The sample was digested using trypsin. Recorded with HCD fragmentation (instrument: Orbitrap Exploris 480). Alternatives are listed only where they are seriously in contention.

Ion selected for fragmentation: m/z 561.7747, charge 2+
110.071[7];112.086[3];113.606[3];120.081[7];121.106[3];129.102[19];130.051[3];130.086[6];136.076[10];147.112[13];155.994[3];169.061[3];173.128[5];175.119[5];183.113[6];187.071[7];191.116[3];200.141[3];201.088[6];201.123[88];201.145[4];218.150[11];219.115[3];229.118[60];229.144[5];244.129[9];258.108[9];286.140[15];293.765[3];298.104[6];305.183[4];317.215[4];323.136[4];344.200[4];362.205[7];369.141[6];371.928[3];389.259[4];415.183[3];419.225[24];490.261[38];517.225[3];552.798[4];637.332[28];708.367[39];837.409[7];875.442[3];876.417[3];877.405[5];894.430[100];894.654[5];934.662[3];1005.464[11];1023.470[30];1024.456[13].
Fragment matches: none made
Ranking: unknown
Neutral mass: 1121.535 Da